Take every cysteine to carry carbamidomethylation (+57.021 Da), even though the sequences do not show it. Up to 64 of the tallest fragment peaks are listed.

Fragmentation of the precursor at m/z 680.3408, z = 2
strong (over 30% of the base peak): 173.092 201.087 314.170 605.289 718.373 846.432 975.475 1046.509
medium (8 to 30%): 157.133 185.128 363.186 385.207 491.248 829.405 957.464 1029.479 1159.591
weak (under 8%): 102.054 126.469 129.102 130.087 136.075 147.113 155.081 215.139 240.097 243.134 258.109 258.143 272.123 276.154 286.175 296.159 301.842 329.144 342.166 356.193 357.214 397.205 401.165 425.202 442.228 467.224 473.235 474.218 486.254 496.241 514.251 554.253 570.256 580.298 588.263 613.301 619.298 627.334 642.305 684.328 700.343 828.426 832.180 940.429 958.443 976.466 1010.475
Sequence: AEIAEQLNQSEK (prob. 0.99)
Elemental formula: C56H94N16O23; Calculated monoisotopic mass: 1358.6678 Da; Mass error: -0.5 ppm; Intensity explained: 93%; Bonds covered: 10 of 11; Observed mass: 1358.667 Da
Annotation:
- 147.113: y1
- 276.154: y2
- 363.186: y3
- 491.248: y4
- 605.289: y5
- 718.373: y6
- 846.432: y7
- 975.475: y8
- 1046.509: y9
- 1159.591: y10
- 580.298: y10²⁺
- 201.087: b2
- 314.170: b3
- 385.207: b4
- 514.251: b5
- 642.305: b6
- 129.102: y1-H2O
- 130.087: y1-NH3
- 258.143: y2-H2O
- 473.235: y4-H2O
- 474.218: y4-NH3
- 588.263: y5-NH3
- 828.426: y7-H2O
- 829.405: y7-NH3
- 957.464: y8-H2O
- 958.443: y8-NH3
- 1029.479: y9-NH3
- 296.159: b3-H2O
- 496.241: b5-H2O
- 173.092: a2
- 286.175: a3
- 357.214: a4
- 486.254: a5
- 157.133: int(IA-CO)
- 185.128: int(IA)
- 215.139: int(EI-CO)
- 240.097: int(EQ-H2O)
- 243.134: int(EI)
- 258.109: int(EQ)
- 329.144: int(AEQ)
- 356.193: int(QLN)
- 442.228: int(IAEQ)
- 102.054: imm(E)

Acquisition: Origin (species): Sordaria macrospora. Digestion of the proteins employed trypsin.